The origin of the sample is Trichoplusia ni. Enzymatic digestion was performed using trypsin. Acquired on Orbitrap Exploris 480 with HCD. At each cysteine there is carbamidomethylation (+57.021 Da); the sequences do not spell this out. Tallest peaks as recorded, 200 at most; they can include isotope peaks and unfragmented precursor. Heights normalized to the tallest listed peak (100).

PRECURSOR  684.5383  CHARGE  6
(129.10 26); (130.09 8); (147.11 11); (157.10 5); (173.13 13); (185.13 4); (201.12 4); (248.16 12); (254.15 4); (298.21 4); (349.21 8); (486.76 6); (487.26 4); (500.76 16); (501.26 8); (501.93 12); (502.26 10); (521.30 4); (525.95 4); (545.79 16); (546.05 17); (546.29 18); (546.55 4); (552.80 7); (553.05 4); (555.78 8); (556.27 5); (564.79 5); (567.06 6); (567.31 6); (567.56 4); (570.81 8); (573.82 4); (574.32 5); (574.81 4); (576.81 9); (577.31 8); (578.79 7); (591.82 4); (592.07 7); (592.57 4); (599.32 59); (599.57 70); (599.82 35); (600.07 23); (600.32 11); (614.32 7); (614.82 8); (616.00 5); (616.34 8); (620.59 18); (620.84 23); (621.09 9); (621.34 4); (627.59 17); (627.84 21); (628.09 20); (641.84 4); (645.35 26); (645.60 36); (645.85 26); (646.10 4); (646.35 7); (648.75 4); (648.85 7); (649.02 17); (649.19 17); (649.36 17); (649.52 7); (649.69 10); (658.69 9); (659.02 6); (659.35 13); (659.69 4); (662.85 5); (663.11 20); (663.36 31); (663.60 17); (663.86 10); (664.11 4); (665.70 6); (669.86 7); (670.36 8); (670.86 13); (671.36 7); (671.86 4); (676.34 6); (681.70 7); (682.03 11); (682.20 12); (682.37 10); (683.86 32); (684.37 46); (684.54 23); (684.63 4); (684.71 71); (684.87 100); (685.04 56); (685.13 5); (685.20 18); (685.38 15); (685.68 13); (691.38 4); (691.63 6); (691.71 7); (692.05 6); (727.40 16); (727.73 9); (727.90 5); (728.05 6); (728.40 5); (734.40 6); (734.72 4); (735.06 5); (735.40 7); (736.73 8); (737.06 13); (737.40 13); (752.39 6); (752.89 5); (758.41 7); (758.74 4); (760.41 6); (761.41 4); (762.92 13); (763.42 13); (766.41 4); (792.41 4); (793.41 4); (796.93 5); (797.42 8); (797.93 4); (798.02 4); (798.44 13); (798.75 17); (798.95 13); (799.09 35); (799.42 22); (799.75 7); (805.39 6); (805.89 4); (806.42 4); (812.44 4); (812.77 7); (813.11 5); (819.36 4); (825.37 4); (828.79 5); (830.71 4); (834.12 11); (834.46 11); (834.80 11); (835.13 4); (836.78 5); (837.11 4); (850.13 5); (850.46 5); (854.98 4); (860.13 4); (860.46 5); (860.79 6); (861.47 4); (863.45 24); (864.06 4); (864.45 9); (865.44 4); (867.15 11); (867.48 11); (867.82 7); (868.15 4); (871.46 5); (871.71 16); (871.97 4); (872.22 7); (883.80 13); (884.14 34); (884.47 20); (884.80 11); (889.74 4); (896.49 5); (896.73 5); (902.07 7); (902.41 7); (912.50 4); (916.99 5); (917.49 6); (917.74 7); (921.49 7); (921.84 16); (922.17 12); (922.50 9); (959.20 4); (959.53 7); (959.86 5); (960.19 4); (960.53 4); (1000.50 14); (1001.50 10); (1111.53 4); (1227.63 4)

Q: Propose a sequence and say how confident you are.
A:
#1 VDARAREEQTPLHVAARIGHADIAALLVQHGADVTATTK: 99%

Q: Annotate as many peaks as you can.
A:
147.11  y1
248.16  y2
349.21  y3
521.30  y5
806.42  y8
863.45  y9
1000.50  y10
500.76  y10++
564.79  y11++
1227.63  y12
614.32  y12++
670.86  y13++
727.40  y14++
762.92  y15++
798.44  y16++
854.98  y17++
912.50  y18++
834.12  y25+++
867.15  y26+++
648.85  y37^6
578.79  b10++
752.39  b13++
501.93  b13+++
736.73  b20+++
760.41  b21+++
798.75  b22+++
860.13  b24+++
883.80  b25+++
921.49  b26+++
959.20  b27+++
129.10  y1-H2O
130.09  y1-NH3
1111.53  y11-NH3
555.78  y11-H2O++
556.27  y11-NH3++
793.41  b14-NH3++
681.70  prec-NH3^6
684.54  prec^6
298.21  int ALL
501.26  y10++ isotope
502.26  b13+++ isotope
614.82  y12++ isotope
649.02  y37^6 isotope
671.36  y13++ isotope
671.86  y13++ 2nd isotope
684.71  prec^6 isotope
684.87  prec^6 2nd isotope
685.04  prec^6 3rd isotope
727.90  y14++ isotope
728.40  y14++ 2nd isotope
737.06  b20+++ isotope
737.40  b20+++ 2nd isotope
752.89  b13++ isotope
763.42  y15++ isotope
798.95  y16++ isotope
799.09  b22+++ isotope
799.42  b22+++ 2nd isotope
799.75  b22+++ 3rd isotope
834.46  y25+++ isotope
834.80  y25+++ 2nd isotope
835.13  y25+++ 3rd isotope
860.46  b24+++ isotope
860.79  b24+++ 2nd isotope
864.45  y9 isotope
865.44  y9 2nd isotope
867.48  y26+++ isotope
867.82  y26+++ 2nd isotope
868.15  y26+++ 3rd isotope
884.14  b25+++ isotope
884.47  b25+++ 2nd isotope
884.80  b25+++ 3rd isotope
921.84  b26+++ isotope
922.17  b26+++ 2nd isotope
922.50  b26+++ 3rd isotope
959.53  b27+++ isotope
959.86  b27+++ 2nd isotope
960.19  b27+++ 3rd isotope
1001.50  y10 isotope